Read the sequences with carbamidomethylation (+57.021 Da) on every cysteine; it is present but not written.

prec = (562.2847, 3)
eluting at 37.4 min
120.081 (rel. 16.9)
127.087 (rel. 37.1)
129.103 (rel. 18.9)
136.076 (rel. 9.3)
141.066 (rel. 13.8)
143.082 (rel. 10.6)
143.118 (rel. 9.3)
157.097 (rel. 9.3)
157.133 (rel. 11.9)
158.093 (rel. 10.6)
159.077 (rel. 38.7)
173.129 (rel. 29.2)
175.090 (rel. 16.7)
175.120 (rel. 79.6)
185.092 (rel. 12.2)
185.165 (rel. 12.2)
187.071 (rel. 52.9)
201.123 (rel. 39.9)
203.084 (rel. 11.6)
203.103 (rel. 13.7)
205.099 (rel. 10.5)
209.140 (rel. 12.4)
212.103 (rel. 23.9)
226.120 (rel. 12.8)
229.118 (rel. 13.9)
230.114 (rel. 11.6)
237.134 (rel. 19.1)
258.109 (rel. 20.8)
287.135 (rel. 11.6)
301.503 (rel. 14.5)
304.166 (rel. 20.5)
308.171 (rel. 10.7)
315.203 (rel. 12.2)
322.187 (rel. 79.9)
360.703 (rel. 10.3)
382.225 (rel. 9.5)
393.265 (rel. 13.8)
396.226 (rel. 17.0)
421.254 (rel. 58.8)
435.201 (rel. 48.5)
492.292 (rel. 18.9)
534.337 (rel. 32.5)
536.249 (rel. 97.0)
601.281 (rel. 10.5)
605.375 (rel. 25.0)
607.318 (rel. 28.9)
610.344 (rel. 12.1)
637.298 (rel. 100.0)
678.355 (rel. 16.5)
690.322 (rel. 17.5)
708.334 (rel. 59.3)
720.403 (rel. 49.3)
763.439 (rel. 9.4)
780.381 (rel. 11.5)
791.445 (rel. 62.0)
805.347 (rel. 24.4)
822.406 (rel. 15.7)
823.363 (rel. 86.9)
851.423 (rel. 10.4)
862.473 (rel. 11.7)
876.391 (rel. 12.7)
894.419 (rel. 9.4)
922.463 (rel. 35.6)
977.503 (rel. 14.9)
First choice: LAHVLADAADATTMER
Chance of being right: 99%
Formula: C70H117N21O25S | Calculated mass: 1683.8250 Da | Share of listed intensity explained: 68% | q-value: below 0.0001 | Source protein: Histidinol-phosphatase (hisN, A0ABY6IBB6) | Location: 10-25 | Observed mass: 1683.832 Da
Peak identities: 175.120 (y1) | 304.166 (y2) | 435.201 (y3) | 536.249 (y4) | 637.298 (y5) | 708.334 (y6) | 823.363 (y7) | 322.187 (b3) | 421.254 (b4) | 534.337 (b5) | 605.375 (b6) | 720.403 (b7) | 360.703 (b7^2) | 791.445 (b8) | 396.226 (b8^2) | 862.473 (b9) | 977.503 (b10) | 158.093 (y1-NH3) | 287.135 (y2-NH3) | 690.322 (y6-H2O) | 805.347 (y7-H2O) | 876.391 (y8-H2O) | 157.133 (a2) | 143.082 (internal AA) | 159.077 (internal AD-CO) | 185.092 (internal TT-H2O) | 187.071 (internal AD) | 203.103 (internal TT) | 209.140 (internal HV-CO) | 237.134 (internal HV) | 258.109 (internal ADA) | 308.171 (internal AHV)

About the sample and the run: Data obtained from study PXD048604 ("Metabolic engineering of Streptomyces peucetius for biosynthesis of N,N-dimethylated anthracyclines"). Biological source: Streptomyces peucetius subsp. caesius. enzyme=trypsin. Acquisition: HCD on Q Exactive HF.